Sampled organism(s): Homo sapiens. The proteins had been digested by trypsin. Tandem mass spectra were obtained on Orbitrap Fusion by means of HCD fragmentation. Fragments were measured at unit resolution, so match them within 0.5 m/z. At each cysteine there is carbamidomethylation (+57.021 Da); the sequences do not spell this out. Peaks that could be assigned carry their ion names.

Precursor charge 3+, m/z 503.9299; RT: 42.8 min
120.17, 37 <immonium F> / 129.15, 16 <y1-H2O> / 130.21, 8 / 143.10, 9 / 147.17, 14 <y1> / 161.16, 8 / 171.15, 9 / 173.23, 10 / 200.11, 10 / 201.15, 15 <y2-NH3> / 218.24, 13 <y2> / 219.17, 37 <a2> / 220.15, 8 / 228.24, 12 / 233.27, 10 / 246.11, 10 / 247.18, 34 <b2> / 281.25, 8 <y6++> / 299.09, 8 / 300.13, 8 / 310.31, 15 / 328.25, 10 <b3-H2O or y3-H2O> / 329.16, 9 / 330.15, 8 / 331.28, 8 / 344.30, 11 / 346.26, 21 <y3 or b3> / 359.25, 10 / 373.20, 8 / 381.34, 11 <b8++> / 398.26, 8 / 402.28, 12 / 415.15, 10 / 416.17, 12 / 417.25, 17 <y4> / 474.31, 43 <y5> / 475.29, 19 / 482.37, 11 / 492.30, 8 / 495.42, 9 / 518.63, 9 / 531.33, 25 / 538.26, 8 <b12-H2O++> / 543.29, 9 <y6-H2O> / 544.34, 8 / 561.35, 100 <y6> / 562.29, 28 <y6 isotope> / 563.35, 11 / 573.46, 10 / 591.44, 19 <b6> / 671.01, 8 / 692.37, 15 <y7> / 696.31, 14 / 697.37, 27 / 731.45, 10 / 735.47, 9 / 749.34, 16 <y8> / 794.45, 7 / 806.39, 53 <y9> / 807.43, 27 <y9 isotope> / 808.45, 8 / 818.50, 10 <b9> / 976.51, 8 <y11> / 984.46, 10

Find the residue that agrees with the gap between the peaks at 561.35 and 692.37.
For a gap of 131.02, the match is methionine (M), with residue mass 131.04.

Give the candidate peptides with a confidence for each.
VFVTSGLGGMSGAQAK
Conf.: firm

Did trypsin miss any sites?
None.

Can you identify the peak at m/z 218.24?
That's y2 at m/z 218.24, in other words the last 2 residues (AK), charge 1+.

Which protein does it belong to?
Urocanate hydratase (UROC1, Q96N76), residues 243 to 258.

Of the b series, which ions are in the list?
b2, b6, b8 and b9.